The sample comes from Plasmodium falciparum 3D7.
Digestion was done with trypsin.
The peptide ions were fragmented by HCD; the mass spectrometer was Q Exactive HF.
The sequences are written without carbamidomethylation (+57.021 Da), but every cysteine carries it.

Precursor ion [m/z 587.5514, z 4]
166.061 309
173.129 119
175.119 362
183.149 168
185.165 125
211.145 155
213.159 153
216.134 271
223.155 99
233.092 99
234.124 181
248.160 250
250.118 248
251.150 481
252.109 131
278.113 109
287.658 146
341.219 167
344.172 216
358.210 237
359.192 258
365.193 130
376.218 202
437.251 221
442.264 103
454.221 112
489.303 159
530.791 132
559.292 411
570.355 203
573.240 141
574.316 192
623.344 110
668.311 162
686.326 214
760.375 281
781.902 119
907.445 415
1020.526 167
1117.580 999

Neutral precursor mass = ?
2346.176 Da, which is the difference m/z − 1.00728 multiplied by 4.

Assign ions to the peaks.
y1: 175.119
internal-PL-CO: 183.149
internal-PL: 211.145
internal-SK: 216.134
a2: 223.155
internal-NY-CO: 250.118
b2: 251.150
internal-HN: 252.109
internal-NY: 278.113
y4++: 287.658
internal-PLF: 358.210
b3: 365.193
y3: 437.251
y7++: 454.221
y9++: 559.292
y4: 574.316
y10++: 623.344
b6-H2O: 668.311
b6: 686.326
y6: 760.375
y13++: 781.902
y7: 907.445
y8: 1020.526
y9: 1117.580

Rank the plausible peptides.
1. IHNYSAVETSKPLFGEHYVR (prob. 99%)

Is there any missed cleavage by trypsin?
None.

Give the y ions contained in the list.
y1, y3, y4, y6, y7, y8, y9, y10 and y13.

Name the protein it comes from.
Hypoxanthine phosphoribosyltransferase (PF3D7_1012400, Q8IJS1), residues 93 to 112.

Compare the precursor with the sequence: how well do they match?
Computed m/z 587.5512, giving +0.3 ppm error.